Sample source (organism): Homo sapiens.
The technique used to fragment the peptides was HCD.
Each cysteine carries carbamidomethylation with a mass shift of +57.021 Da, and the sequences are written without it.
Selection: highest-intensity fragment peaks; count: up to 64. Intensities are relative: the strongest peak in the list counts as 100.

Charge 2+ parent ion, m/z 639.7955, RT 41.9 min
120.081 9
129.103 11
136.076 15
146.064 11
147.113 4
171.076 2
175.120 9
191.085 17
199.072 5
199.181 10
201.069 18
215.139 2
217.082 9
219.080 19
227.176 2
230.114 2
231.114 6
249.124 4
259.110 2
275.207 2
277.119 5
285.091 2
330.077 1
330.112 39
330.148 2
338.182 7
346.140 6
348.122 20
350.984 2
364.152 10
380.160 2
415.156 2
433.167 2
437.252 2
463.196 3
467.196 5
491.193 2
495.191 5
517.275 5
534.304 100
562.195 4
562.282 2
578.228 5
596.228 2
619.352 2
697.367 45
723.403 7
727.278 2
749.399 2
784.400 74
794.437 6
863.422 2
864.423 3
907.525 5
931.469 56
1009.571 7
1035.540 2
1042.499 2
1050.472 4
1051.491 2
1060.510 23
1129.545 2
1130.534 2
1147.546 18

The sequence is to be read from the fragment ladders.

With a charge of 2+, the precursor at m/z 639.7955 amounts to 1277.576 Da as a neutral molecule.

y ladder, read from the C-terminal end, beginning with water plus a proton (19.018):
y1 175.120: +156.102 = R
y2 338.182: +163.062 = Y
y3 437.252: +99.070 = V
y4 534.304: +97.052 = P
y5 697.367: +163.063 = Y
y6 784.400: +87.033 = S
y7 931.469: +147.069 = F
y8 1060.510: +129.041 = E
y9 1147.546: +87.036 = S
Between the last y ion and the whole peptide (MH+): 131.04 = M

The b ions, taken from the N-terminus, build up from a proton (1.007):
b2 219.080: +218.073 = a gap consistent with A + M(+15.99), or M + S
b3 348.122: +129.042 = E
b4 495.191: +147.069 = F

The matching peptide is MSEFSYPVYR; 1277.575 Da is its calculated mass.

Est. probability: 99%
What each peak is:
Imm-F 120.081
Imm-Y 136.076
y1 175.120
a2 191.085
int. SE-H2O 199.072
b2-H2O 201.069
int. SE 217.082
b2 219.080
int. EF-CO 249.124
int. EF-H2O 259.110
int. EF 277.119
b3-H2O 330.112
y2 338.182
int. SEF-H2O 346.140
b3 348.122
int. SEF 364.152
y3 437.252
a4 467.196
b4 495.191
y4-NH3 517.275
y4 534.304
y5 697.367
b6-H2O 727.278
y6 784.400
y7 931.469
y8-H2O 1042.499
y8 1060.510
y9 1147.546